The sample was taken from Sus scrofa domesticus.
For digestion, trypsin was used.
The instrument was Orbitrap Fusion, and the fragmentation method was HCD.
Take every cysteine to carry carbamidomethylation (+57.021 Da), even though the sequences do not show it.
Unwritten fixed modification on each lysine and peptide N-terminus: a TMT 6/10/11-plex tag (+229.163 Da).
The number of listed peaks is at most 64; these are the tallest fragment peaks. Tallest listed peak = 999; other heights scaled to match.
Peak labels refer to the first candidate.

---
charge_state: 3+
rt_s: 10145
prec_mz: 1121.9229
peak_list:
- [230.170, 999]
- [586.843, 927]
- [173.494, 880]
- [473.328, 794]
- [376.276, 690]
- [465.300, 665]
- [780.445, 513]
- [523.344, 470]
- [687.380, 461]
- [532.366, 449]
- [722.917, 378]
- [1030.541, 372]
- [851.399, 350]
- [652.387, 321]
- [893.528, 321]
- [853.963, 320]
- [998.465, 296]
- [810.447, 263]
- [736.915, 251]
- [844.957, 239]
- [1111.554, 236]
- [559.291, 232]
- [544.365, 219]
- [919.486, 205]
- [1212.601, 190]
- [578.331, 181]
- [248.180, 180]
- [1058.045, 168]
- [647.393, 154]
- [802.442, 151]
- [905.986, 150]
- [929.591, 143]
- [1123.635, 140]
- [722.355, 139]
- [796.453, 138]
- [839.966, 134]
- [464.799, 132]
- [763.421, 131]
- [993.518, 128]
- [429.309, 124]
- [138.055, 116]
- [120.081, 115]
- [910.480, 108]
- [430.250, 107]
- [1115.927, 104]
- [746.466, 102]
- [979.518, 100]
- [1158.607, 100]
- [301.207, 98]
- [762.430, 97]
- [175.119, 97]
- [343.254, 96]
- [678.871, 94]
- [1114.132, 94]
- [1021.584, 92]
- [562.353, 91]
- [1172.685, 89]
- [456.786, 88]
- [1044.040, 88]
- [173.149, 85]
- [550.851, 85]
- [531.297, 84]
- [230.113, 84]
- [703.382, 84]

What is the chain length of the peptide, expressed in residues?
A total of 23 residues.

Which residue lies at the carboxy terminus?
K = lysine.

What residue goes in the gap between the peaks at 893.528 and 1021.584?
The residue matching the gap of 128.056 is glutamine (Q), residue mass 128.059.

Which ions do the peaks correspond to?
y(1) (376.276), y(2) (523.344), y(3) (652.387), y(4) (780.445), y(5) (893.528), y(6) (1021.584), b(4) (929.591), b(4)++ (465.300), b(7) (1172.685), b(7)++ (586.843), b(9)++ (687.380), b(10)++ (736.915), b(11)++ (810.447), b(12)++ (853.963), b(13)++ (919.486), y(4)-H2O (762.430), y(4)-NH3 (763.421), b(4)-NH3++ (456.786), b(7)-NH3++ (578.331), b(9)-NH3++ (678.871), b(12)-H2O++ (844.957), b(13)-H2O++ (910.480), prec-H2O+++ (1115.927), internal QT (230.113), immonium F (120.081), intact tag (230.170)

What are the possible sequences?
KRADGAN[Deamidated]SNVFSMFEQTQIQEFK - 0.98

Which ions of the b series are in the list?
b4, b7, b9, b10, b11, b12 and b13.